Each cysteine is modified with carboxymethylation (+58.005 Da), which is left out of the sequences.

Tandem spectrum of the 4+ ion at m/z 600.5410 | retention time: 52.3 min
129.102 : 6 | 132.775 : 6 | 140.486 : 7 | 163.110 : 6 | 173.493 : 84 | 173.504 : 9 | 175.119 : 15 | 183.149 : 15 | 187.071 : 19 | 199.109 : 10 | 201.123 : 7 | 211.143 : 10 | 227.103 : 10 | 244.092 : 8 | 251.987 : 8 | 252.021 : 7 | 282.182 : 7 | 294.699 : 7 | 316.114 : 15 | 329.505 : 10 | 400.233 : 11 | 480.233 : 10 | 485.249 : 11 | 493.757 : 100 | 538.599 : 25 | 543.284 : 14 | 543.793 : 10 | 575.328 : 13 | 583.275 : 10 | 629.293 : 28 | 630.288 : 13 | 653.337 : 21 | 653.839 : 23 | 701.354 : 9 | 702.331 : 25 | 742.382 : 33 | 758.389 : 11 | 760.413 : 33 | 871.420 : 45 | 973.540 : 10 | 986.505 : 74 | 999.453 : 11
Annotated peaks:
* 175.119 = y1
* 187.071 = internal-AD
* 199.109 = internal-PE-CO
* 227.103 = internal-PE
* 244.092 = internal-GGE
* 316.114 = internal-EAD
* 329.505 = y10^3+
* 485.249 = y10-NH3^2+
* 493.757 = y10^2+
* 543.284 = y11^2+
* 575.328 = y6
* 629.293 = b6
* 742.382 = b7
* 760.413 = y8
* 871.420 = b8
* 986.505 = y10
Candidates, best first:
* KGQEADLEAGGEEVPEANGSAGKR, good
PTMs: none | Calculated monoisotopic mass: 2398.1361 Da | Precursor mass error: -0.5 ppm | Bond coverage: 8 of 23 | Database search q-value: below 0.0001 | Protein: Cell growth-regulating nucleolar protein (LYAR, Q9NX58) | Protein positions: 225-248 | Protein's organism: Homo sapiens | Order not shown by the fragments: K1-D6, A9-E13, P15-E16, A17-N18, G19-K23

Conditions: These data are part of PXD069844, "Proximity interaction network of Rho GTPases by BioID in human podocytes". Sample species: Homo sapiens. Experimental condition: material: immortalized podocytes, streptavidin pulldown. Peptides were produced with trypsin as the protease. The measurements were made on Orbitrap Fusion.